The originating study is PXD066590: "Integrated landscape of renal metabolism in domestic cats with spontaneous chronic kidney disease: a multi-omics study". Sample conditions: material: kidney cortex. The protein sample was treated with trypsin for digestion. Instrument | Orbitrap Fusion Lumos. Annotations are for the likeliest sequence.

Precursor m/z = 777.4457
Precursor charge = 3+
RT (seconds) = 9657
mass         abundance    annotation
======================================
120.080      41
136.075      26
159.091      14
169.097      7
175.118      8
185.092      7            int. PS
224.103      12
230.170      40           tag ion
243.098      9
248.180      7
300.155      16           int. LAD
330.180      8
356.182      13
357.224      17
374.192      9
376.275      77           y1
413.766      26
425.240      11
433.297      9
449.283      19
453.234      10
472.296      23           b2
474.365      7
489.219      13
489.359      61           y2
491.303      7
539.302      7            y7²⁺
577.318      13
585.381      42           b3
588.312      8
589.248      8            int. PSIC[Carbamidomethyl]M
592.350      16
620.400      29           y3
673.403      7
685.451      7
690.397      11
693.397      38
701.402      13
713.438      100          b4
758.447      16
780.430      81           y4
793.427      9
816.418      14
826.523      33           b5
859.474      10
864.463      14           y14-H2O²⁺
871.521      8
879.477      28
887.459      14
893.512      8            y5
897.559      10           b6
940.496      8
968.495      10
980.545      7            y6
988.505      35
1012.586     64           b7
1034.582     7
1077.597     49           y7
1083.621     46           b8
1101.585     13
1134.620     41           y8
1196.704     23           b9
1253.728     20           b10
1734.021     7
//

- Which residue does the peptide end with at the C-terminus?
  Lysine [K].

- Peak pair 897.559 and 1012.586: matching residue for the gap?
  The two peaks differ by 115.027; this matches aspartate (D), residue mass 115.027.

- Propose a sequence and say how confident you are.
  * [TMT6plex]-ELLQLADALGPSIC[Carbamidomethyl]MLK[TMT6plex] [0.99]

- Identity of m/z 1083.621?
  You are looking at b8 at m/z 1083.621, which corresponds to the first 8 residues (ELLQLADA), charge 1+.

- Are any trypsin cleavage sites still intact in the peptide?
  None present.

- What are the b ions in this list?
  b2, b3, b4, b5, b6, b7, b8, b9 and b10.